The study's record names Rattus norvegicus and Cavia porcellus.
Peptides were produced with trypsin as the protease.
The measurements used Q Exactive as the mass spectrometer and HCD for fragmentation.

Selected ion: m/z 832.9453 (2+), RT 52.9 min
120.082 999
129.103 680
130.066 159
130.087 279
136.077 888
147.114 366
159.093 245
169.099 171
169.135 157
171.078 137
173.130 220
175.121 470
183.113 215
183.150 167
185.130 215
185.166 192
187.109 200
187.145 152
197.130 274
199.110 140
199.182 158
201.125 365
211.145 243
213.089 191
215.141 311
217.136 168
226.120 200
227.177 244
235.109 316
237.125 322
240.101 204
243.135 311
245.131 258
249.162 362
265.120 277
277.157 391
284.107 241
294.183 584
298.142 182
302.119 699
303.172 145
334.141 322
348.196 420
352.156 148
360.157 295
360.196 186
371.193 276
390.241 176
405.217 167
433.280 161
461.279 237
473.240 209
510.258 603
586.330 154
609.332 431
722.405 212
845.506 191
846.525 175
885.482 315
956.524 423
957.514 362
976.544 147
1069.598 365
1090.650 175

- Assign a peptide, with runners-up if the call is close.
  * MSTYLLAYIVSEFK, 99%

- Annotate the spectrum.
  120.08 -> Imm-F; 129.10 -> y1-H2O; 130.09 -> y1-NH3; 136.08 -> Imm-Y; 147.11 -> y1; 277.16 -> y2-NH3; 294.18 -> y2; 302.12 -> b3-H2O; 348.20 -> internal LAY; 390.24 -> internal YLL; 405.22 -> y3-H2O; 461.28 -> internal YLLA; 510.26 -> y4; 609.33 -> y5; 722.41 -> y6; 885.48 -> y7; 956.52 -> y8; 1069.60 -> y9

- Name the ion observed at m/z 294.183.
  Identity of m/z 294.183: y2 - the last 2 residues (FK), charge 1+.

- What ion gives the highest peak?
  That's Imm-F at m/z 120.082, in other words the immonium ion of phenylalanine.

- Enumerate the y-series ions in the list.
  y1, y2, y4, y5, y6, y7, y8 and y9.